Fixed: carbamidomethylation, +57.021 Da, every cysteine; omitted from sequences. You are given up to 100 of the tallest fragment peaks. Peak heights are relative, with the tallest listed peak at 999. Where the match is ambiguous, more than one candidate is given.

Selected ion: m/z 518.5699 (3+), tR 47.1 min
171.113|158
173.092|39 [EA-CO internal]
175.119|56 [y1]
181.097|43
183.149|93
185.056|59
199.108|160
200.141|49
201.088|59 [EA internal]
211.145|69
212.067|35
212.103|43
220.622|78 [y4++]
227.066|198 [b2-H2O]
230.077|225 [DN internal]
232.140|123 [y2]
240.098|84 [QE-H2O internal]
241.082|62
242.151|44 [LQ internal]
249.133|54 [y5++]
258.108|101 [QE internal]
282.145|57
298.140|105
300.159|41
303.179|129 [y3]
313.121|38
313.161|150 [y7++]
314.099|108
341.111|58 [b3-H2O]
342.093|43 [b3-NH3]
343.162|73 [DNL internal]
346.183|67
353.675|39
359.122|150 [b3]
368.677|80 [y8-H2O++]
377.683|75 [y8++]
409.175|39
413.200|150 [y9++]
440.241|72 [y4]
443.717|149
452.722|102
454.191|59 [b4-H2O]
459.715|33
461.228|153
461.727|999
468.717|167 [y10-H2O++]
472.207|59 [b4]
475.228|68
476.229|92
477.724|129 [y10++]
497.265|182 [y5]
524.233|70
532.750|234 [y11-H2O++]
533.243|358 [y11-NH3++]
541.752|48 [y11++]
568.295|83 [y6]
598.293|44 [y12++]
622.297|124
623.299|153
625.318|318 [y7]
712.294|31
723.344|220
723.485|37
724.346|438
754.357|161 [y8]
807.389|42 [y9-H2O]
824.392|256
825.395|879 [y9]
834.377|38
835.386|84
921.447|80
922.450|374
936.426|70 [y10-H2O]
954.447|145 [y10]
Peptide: (+42.01)-SDNLQEAEGAGHAGR [secure]
Calculated mass: 1552.6866 Da; Precursor mass error: +0.8 ppm; Explained intensity: 51%; Measured neutral mass: 1552.688 Da; Residues whose order the peaks leave open: S1-N3
Likely co-fragmented peptide: IPTTFENGR/2 at m/z 517.77, with 211.145 = b2, 346.183 = y3, 475.228 = y4, 622.297 = y5, 723.344 = y6, 824.392 = y7, 921.447 = y8

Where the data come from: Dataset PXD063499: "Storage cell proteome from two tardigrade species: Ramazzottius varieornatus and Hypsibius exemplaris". Species listed for the study: Ramazzottius varieornatus and Hypsibius exemplaris. Recorded for this sample: material: storage cells; treatment: starved 48 h. Protease for the digest: trypsin. The instrument was Orbitrap Exploris 480, and the fragmentation method was HCD.